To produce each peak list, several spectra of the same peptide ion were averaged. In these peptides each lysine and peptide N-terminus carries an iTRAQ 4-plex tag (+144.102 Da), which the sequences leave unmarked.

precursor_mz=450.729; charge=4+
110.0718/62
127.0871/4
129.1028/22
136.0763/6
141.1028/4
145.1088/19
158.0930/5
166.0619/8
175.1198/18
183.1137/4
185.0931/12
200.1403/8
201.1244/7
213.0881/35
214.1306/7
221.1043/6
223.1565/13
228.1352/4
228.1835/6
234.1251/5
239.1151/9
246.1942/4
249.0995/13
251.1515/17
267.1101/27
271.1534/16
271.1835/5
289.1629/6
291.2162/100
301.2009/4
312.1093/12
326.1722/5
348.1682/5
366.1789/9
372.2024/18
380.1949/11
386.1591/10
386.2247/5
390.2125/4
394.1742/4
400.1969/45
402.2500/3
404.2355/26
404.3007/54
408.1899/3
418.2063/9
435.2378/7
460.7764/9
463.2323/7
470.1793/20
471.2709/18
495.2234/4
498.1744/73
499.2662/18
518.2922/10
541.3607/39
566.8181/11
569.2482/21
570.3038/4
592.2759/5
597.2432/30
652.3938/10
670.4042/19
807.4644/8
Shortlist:
1. S[Phospho]GEVAPDIHEHIK	confident, 99%
Modifications: phosphorylation on S1 | Elemental formula: C70[13C]6H123N20[15N]2O26P | Monoisotopic mass: 1798.8858 Da | Intensity explained: 78% | Order not shown by the fragments: G2-E3
Annotated peaks:
y1	291.2162
b3	498.1744
imm. H	110.0718
y2	404.3007
b3-98	400.1969
y3	541.3607
int(PD)	213.0881
b4	597.2432
int(HE)	267.1101
y5^2	404.2355
a4	569.2482
a3	470.1793
y4	670.4042
intact tag	145.1088
b4-98	499.2662
int(IH)	251.1515
b2-98	271.1534
int(HE-18)	249.0995
int(IH-28)	223.1565
int(PD-28)	185.0931
b1	312.1093
y8^2	566.8181
int(IHE)	380.1949
y4-18	652.3938
y7^2	518.2922
y6^2	460.7764
int(DIH)	366.1789
int(HE-28)	239.1151
y5	807.4644
int(PDIH)	463.2323
y3^2	271.1835
int(PDIHE)	592.2759
int(PDI)	326.1722
int(DIHE)	495.2234
b5-98	570.3038

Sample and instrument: Sampled organism(s): Plasmodium falciparum. Fragmentation was done with HCD.